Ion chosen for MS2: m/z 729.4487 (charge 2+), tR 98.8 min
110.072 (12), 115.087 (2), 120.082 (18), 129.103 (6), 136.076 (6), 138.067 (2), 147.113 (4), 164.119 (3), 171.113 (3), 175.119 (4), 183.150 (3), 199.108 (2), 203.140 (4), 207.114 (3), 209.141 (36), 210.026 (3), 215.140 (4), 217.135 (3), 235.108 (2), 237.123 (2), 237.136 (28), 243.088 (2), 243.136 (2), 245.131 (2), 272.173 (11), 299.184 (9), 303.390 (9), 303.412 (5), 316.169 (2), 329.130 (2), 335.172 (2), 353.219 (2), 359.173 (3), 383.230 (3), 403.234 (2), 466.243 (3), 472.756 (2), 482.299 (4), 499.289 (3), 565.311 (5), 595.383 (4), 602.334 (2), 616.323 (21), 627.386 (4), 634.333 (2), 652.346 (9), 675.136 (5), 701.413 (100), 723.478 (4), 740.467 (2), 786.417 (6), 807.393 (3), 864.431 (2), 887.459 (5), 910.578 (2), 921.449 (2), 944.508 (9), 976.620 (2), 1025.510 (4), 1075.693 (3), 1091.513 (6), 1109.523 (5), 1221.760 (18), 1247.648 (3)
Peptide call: HVPTLAVLKPGVVQ
Reliability: uncertain
Could also be: nothing close
Measured neutral mass: 1456.883 Da
Annotated peaks: H immonium (110.072), a2 (209.141), b2 (237.136), int(PGVV) (353.219), int(PTLA) (383.230), int(PTLAV) (482.299), y5 (499.289), int(PTLAVL) (595.383), y6 (627.386), y7 (740.467), y9 (910.578), y12 (1221.760)

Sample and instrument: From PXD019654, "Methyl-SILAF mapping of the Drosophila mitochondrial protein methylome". Origin (species): Drosophila melanogaster. For digestion, trypsin was used. Peptides were fragmented with HCD.